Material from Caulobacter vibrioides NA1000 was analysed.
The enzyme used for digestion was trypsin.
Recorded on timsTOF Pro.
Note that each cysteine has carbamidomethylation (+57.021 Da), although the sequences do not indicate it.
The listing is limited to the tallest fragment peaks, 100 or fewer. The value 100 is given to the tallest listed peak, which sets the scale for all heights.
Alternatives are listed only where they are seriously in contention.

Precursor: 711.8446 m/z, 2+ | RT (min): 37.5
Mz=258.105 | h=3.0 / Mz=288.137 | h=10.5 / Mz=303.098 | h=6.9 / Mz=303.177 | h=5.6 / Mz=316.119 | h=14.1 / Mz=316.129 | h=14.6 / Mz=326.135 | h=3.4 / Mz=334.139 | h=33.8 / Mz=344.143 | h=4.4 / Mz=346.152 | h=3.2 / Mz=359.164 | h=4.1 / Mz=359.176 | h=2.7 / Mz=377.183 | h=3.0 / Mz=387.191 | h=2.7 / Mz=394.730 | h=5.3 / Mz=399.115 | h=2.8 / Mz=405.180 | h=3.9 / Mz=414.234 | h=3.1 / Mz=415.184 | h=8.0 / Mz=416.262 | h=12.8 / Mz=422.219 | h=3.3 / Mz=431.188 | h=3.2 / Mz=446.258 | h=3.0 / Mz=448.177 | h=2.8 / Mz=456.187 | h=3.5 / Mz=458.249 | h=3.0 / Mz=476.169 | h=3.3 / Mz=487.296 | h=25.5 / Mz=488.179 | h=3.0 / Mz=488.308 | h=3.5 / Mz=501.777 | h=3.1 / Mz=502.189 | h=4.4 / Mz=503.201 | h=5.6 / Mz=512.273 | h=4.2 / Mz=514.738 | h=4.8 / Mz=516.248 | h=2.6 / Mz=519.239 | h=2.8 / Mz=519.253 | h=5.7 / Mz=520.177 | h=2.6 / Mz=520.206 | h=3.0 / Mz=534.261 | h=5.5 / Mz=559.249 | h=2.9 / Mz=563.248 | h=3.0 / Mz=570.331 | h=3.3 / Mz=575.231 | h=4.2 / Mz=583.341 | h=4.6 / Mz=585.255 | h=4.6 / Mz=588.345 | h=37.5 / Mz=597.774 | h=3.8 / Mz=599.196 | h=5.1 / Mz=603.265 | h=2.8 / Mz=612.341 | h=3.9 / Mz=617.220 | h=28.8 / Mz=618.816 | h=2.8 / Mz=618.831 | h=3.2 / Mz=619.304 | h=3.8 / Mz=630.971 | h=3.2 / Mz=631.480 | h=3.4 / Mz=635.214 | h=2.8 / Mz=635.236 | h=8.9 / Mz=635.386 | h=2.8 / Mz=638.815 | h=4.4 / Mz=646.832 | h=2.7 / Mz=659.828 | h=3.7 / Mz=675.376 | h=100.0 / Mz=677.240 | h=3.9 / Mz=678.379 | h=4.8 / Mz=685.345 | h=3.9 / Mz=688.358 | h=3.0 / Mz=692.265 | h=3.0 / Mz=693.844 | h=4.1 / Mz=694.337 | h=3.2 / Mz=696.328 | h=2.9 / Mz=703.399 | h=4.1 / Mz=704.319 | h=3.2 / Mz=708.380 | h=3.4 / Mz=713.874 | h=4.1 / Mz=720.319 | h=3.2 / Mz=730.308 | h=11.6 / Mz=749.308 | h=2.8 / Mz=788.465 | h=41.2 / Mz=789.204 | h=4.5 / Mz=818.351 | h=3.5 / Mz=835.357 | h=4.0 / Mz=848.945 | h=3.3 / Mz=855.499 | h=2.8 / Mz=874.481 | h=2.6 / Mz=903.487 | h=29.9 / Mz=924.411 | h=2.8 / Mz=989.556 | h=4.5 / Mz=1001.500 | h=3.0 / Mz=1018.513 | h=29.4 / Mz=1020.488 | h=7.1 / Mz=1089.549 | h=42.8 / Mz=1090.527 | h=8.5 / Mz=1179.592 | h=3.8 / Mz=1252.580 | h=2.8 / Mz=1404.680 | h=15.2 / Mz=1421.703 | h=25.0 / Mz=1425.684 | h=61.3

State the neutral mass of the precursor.
Neutral mass: 1421.675 Da; formula: (m/z − 1.00728) × 2.

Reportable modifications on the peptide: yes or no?
None to report.

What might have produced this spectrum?
EGFADDLSTAIQR, probability 0.99

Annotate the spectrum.
- 675.38: y6
- 1089.55: y10
- 788.47: y7
- 588.35: y5
- 334.14: b3
- 903.49: y8
- 1018.51: y9
- 617.22: b6-H2O
- 487.30: y4
- 316.13: b3-H2O
- 416.26: y3
- 730.31: b7-H2O
- 635.24: b6
- 415.18: internal ADDL
- 303.18: y2
- 394.73: y7++
- 344.14: internal DDL
- 502.19: b5-H2O
- 638.82: y12-NH3++
- 835.36: b8
- 405.18: b4
- 570.33: y5-H2O
- 414.23: internal TAIQ
- 377.18: a4
- 520.21: b5
- 1001.50: y9-NH3
- 618.82: y11++

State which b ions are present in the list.
b3, b4, b5, b6 and b8.

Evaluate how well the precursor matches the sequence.
The deviation from the calculated m/z of 711.8466 is -2.8 ppm.

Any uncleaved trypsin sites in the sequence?
Count: 0.